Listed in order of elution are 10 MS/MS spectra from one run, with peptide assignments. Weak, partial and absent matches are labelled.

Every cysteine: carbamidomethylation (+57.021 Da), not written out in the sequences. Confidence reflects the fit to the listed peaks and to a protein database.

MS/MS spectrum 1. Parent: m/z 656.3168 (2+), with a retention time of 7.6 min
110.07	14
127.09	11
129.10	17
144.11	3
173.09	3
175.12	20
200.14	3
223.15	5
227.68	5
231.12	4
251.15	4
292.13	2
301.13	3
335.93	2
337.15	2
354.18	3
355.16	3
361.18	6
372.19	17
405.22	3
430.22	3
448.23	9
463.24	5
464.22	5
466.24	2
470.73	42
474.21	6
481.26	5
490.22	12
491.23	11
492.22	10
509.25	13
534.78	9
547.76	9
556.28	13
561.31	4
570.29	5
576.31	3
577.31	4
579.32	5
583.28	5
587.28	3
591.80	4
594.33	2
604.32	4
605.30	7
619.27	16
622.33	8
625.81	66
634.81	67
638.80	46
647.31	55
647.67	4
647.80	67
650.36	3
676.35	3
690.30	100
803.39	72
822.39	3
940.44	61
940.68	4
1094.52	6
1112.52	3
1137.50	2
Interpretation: EAK(carb)HIAEEADR
Assignment confidence: probable, 90%
Close rivals: none in contention
Mass error: -1.9 ppm | Matched intensity: 65% | Bond coverage: 9 of 10 | Neutral mass: 1310.619 Da
Assignments: y6 at 690.30, y7 at 803.39, precursor-NH3++ at 647.80, y8 at 940.44, precursor-H2O++ at 647.31, y8++ at 470.73, y1 at 175.12, b3 at 372.19, y5 at 619.27, H immonium at 110.07, b4 at 509.25, y9++ at 556.28, y4 at 490.22, b4-H2O at 491.23, b4-NH3 at 492.22, y9-NH3++ at 547.76, b5 at 622.33, b5-NH3 at 605.30, y3 at 361.18, y9-NH3 at 1094.52, internal-HI-CO at 223.15, y10-NH3++ at 583.28, internal-HI at 251.15, y10++ at 591.80, b5-H2O at 604.32, y5-H2O++ at 301.13, b3-NH3 at 355.16, b3-H2O at 354.18, a2 at 173.09, a5 at 594.33

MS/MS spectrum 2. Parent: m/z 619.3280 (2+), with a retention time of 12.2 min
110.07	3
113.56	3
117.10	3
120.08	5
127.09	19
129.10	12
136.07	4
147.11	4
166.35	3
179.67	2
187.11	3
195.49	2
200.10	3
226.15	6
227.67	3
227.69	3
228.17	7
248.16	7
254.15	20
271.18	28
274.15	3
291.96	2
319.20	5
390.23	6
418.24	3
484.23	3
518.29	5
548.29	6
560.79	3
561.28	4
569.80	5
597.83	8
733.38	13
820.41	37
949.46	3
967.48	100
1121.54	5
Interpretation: VK(carb)FSSQQAATK
Assignment confidence: probable, 90%
Close rivals: none in contention
Mass error: -3.9 ppm | Matched intensity: 74% | Bond coverage: 9 of 10 | Neutral mass: 1236.641 Da
Assignments: y9 at 967.48, y8 at 820.41, b2 at 271.18, b2-NH3 at 254.15, y7 at 733.38, y1-H2O at 129.10, y2 at 248.16, y4 at 390.23, y10++ at 569.80, y5 at 518.29, F immonium at 120.08, y3 at 319.20, y10-NH3++ at 561.28, y1 at 147.11, b3 at 418.24, y10-H2O++ at 560.79, internal-QA at 200.10

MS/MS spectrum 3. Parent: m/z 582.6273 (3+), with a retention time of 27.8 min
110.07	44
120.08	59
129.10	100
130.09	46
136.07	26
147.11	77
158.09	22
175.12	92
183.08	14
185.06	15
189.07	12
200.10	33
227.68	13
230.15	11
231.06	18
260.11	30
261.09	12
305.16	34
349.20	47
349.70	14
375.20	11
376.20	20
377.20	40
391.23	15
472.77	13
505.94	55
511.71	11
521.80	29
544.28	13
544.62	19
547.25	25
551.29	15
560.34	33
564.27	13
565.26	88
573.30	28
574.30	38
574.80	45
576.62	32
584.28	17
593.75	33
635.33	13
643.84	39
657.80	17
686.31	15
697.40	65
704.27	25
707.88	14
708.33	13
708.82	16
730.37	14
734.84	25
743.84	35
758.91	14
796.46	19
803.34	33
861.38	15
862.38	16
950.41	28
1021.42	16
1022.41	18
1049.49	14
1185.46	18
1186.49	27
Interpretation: N(deam)DTKEDVFVHQTAIK
Assignment confidence: confident, 98%
Close rivals: none in contention
Mass error: -1.8 ppm | Matched intensity: 49% | Bond coverage: 12 of 14 | Neutral mass: 1744.860 Da
Assignments: y1-H2O at 129.10, y1 at 147.11, y6 at 697.40, F immonium at 120.08, y13+++ at 505.94, y6++ at 349.20, y1-NH3 at 130.09, H immonium at 110.07, y11++ at 643.84, b13++ at 743.84, b7 at 803.34, y5 at 560.34, precursor-H2O+++ at 576.62, y9++ at 521.80, b8 at 950.41, b6 at 704.27, b13-H2O++ at 734.84, y14+++ 13C at 544.62, y7 at 796.46, b2 at 231.06, b11++ at 657.80, y12++ at 707.88, y14+++ at 544.28, y11-NH3++ at 635.33

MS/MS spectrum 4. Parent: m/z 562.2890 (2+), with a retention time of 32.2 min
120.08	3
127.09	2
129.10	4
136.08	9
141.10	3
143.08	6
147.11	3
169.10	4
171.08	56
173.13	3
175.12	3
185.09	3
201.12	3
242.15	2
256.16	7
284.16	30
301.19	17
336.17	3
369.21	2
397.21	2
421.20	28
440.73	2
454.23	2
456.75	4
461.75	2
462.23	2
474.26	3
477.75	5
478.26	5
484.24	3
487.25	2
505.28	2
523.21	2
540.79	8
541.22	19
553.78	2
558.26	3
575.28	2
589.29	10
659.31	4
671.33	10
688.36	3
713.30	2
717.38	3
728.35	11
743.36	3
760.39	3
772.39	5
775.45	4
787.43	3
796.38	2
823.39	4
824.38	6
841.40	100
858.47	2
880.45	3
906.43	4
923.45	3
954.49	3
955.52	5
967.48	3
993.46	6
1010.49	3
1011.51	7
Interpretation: ISYK(carb)DALDR
Assignment confidence: possible, 40%
Close rivals: none in contention
Neutral mass: 1122.563 Da
Assignments: y5 at 589.29, Y immonium at 136.08, y8-NH3 at 993.46, y7-NH3 at 906.43, y6-NH3 at 743.36, b2 at 201.12, y8 at 1010.49, y4 at 474.26, y1 at 175.12, a2 at 173.13, y6 at 760.39, y7 at 923.45, precursor-NH3++ at 553.78, y7++ at 462.23

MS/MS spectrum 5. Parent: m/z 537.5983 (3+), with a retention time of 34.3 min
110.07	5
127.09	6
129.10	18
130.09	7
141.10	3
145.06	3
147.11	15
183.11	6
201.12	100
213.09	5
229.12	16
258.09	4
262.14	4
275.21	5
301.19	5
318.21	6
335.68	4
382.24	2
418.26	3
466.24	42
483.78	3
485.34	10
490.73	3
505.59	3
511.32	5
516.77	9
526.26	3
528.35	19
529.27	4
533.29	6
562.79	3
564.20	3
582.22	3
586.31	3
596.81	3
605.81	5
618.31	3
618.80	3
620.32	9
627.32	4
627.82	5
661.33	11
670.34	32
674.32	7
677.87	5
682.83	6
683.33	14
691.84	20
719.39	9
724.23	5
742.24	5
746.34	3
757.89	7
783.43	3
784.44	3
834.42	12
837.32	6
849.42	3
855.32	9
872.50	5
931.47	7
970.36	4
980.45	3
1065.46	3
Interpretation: DLEEDHACIPIK(carb)K
Assignment confidence: probable, 90%
Close rivals: none in contention
Mass error: -2.4 ppm | Matched intensity: 49% | Bond coverage: 8 of 12 | Neutral mass: 1609.773 Da
Assignments: a2 at 201.12, y11++ at 691.84, y4 at 528.35, y1-H2O at 129.10, b2 at 229.12, y1 at 147.11, y11-NH3++ at 683.33, y1-NH3 at 130.09, y2 at 318.21, y11-H2O++ at 682.83, H immonium at 110.07, y7 at 872.50, y4-NH3 at 511.32, y10++ 13C at 627.82, y2-NH3 at 301.19, y10++ at 627.32, b8 at 970.36, y10-H2O++ at 618.31, y6-NH3 at 784.44, y10-NH3++ at 618.80, y9++ at 562.79, internal-PIK(carb) at 382.24

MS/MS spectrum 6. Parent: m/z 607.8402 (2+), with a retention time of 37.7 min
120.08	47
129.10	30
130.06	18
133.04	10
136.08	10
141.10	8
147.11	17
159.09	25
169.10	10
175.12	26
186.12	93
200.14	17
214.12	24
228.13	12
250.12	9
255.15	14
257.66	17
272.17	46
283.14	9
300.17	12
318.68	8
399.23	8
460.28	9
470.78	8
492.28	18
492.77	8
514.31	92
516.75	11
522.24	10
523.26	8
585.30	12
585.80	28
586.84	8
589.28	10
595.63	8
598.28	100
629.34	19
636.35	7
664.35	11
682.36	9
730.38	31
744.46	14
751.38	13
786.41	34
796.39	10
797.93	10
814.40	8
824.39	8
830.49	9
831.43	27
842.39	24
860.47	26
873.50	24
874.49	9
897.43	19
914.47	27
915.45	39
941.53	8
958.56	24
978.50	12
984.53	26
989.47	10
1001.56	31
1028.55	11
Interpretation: NVQELK(carb)EAIK
Assignment confidence: probable, 90%
Close rivals: none in contention
Mass error: -0.7 ppm | Matched intensity: 23% | Bond coverage: 5 of 9 | Neutral mass: 1213.666 Da
Assignments: a2 at 186.12, y8 at 1001.56, y1-H2O at 129.10, y8-NH3 at 984.53, b2 at 214.12, y7 at 873.50, y8-H2O++ at 492.28, y1 at 147.11, y6 at 744.46, y4 at 460.28, y8-NH3++ at 492.77

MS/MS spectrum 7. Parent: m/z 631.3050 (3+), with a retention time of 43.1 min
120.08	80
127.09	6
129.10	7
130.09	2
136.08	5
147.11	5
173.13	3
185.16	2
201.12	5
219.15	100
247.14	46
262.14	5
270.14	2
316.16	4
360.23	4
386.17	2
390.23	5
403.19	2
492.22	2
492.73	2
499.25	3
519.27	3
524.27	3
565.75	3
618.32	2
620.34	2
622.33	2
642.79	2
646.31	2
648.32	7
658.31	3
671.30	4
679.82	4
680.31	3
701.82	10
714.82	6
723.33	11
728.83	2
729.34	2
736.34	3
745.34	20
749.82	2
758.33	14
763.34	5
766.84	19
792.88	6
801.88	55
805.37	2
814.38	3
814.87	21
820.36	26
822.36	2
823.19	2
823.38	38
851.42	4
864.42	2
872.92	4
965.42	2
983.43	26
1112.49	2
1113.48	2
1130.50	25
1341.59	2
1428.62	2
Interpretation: FVLSSGK(carb)FYGDEEKDK
Assignment confidence: probable, 85%
Close rivals: none in contention
Mass error: -3.6 ppm | Matched intensity: 80% | Bond coverage: 13 of 15 | Neutral mass: 1890.893 Da
Assignments: a2 at 219.15, F immonium at 120.08, b2 at 247.14, y14++ at 823.38, y8 at 983.43, y7 at 820.36, y9 at 1130.50, y14-NH3++ at 814.87, y6-H2O at 745.34, y13++ at 766.84, y13-NH3++ at 758.33, y12++ at 723.33, y5 at 648.32, y1-H2O at 129.10, y12-NH3++ at 714.82, y3 at 390.23, y2 at 262.14, y6 at 763.34, Y immonium at 136.08, internal-LS at 201.12, y1 at 147.11, b3 at 360.23, y15++ at 872.92, y11-NH3++ at 671.30, internal-SGK(carb) at 316.16, y4 at 519.27, internal-LS-CO at 173.13, y14-H2O++ at 814.38, y9++ at 565.75, y11-NH3 at 1341.59, internal-SSGK(carb) at 403.19, y9-H2O at 1112.49, y12-NH3 at 1428.62, y8-H2O at 965.42, y8++ at 492.22, y1-NH3 at 130.09, y10-NH3++ at 642.79

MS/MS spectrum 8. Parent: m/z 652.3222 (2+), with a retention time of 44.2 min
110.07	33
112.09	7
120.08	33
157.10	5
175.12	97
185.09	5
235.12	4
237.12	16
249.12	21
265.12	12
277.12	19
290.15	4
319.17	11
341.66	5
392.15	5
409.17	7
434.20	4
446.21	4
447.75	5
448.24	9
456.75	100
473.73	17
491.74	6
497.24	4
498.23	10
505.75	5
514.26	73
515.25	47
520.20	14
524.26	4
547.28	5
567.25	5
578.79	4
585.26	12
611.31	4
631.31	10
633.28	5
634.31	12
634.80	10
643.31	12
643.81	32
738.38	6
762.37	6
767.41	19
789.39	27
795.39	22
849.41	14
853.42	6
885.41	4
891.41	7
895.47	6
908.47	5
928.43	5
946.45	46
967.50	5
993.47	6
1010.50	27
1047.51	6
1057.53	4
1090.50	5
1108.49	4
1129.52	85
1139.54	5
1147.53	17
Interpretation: FEDQIRPQDR
Assignment confidence: confident, 99%
Close rivals: none in contention
Mass error: -1.4 ppm | Matched intensity: 65% | Bond coverage: 8 of 9 | Neutral mass: 1302.630 Da
Assignments: y7++ at 456.75, y1 at 175.12, b9 at 1129.52, y8++ at 514.26, y4 at 515.25, F immonium at 120.08, precursor-NH3++ at 643.81, y8-NH3 at 1010.50, b6 at 789.39, a2 at 249.12, y6-NH3 at 767.41, b2 at 277.12, b4 at 520.20, precursor-H2O++ at 643.31, y4-NH3 at 498.23, y7-NH3++ at 448.24, R-NH3 immonium at 112.09, y7-NH3 at 895.47, y7-H2O++ at 447.75, y9-NH3 at 1139.54, y8-NH3++ at 505.75, b3 at 392.15, b5 at 633.28, y9++ at 578.79, y2 at 290.15

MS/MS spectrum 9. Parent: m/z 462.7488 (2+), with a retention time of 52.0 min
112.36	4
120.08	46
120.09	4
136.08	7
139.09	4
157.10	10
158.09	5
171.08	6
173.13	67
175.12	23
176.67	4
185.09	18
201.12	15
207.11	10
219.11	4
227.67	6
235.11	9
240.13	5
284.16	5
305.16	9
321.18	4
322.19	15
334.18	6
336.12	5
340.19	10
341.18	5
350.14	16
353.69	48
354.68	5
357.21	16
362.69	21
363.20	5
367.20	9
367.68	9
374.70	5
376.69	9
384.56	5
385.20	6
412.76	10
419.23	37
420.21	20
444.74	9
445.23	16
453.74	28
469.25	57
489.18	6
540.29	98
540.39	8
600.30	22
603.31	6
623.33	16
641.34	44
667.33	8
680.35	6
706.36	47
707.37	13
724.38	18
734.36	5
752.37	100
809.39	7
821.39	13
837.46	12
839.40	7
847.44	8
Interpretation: SLT(-h2o)TAFFR
Assignment confidence: likely, 65%
Close rivals: SLTT(-h2o)AFFR (unlikely, 25%)
Localization is not certain.
Neutral mass: 923.483 Da
Assignments for the leading candidate: y4 at 540.29, a2 at 173.13, y3 at 469.25, y6-H2O++ at 353.69, y6-H2O at 706.36, F immonium at 120.08, y5 at 641.34, y7++ at 419.23, precursor-H2O++ at 453.74, y1 at 175.12, y6++ at 362.69, internal-T(-h2o)T at 185.09, y6 at 724.38, y5-H2O at 623.33, a4 at 357.21, y2 at 322.19, b2 at 201.12, y7 at 837.46, internal-T(-h2o)T-CO at 157.10, y2-NH3 at 305.16, b4-H2O at 367.20, b4 at 385.20, b6 at 603.31, y1-NH3 at 158.09, b3 at 284.16, internal-AF at 219.11

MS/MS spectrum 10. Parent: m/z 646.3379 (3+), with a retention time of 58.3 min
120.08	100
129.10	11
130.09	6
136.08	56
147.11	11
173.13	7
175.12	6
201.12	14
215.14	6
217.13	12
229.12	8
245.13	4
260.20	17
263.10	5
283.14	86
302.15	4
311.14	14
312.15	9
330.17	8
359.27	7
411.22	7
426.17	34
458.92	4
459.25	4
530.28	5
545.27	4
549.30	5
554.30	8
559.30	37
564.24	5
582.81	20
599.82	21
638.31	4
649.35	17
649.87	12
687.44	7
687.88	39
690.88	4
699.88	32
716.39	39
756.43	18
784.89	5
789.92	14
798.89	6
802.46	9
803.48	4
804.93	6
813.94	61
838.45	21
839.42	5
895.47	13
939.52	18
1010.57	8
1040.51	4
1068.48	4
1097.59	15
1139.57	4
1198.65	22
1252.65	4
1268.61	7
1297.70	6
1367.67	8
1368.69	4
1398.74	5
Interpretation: FYDLTVTSAHDQSLVLK
Assignment confidence: confident, 99%
Close rivals: none in contention
Mass error: -1.2 ppm | Matched intensity: 69% | Bond coverage: 14 of 16 | Neutral mass: 1935.992 Da
Assignments: F immonium at 120.08, a2 at 283.14, y15++ at 813.94, Y immonium at 136.08, b3 at 426.17, y13++ at 699.88, y11 at 1198.65, y11++ at 599.82, y14++ at 756.43, y8 at 939.52, y2 at 260.20, y12++ at 649.35, y10 at 1097.59, b2 at 311.14, internal-TV at 201.12, y16++ at 895.47, y1 at 147.11, y1-H2O at 129.10, internal-DLT-H2O at 312.15, y7 at 802.46, y9 at 1010.57, internal-DLT at 330.17, internal-DL at 229.12, internal-TV-CO at 173.13, y6 at 687.44, y3 at 359.27, internal-LT at 215.14, y15-H2O++ at 804.93, y1-NH3 at 130.09, y12 at 1297.70, b15++ at 839.42, y10++ at 549.30, y13 at 1398.74, y13-H2O++ at 690.88

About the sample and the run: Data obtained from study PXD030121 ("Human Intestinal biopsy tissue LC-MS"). The sample material stems from Homo sapiens. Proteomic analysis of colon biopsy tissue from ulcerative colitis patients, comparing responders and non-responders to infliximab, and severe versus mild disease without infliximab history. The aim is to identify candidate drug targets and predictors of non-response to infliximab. Sample conditions: material: colon biopsy tissue; clinical group: severe ulcerative colitis; treatment: none (no infliximab history). Proteins were cut into peptides with trypsin. The fragmentation method was HCD, and the measurements were made on Orbitrap Exploris 480.